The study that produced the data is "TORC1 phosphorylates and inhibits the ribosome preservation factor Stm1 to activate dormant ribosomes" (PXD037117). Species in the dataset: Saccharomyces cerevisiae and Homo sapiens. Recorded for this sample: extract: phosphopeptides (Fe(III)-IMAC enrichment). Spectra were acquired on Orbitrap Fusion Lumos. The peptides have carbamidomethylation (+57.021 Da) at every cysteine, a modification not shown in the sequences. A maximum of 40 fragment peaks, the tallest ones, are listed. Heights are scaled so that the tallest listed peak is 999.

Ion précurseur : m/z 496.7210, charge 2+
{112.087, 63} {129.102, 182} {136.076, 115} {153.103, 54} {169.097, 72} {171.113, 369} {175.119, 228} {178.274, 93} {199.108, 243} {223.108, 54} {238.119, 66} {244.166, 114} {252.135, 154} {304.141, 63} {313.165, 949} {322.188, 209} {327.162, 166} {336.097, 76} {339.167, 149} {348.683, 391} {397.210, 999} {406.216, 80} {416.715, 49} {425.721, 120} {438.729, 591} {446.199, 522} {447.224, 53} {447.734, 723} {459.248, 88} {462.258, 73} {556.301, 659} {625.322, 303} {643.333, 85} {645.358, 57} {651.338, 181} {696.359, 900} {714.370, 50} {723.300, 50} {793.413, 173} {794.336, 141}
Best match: TPAHPS[Phospho]FR
Confidence in the match: 75%
Runners-up: -
Observed mass: 991.427 Da
Assigned peaks: y1 (175.119), y2 (322.188), y5 (723.300), y6 (794.336), y7++ (446.199), b2 (199.108), y5-H3PO4 (625.322), y5-H3PO4++ (313.165), y6-H3PO4 (696.359), y6-H3PO4++ (348.683), y7-H3PO4 (793.413), y7-H3PO4++ (397.210), b3-H2O (252.135), a2 (171.113), precursor-H3PO4++ (447.734), internal PA (169.097), immonium R-NH3 (112.087)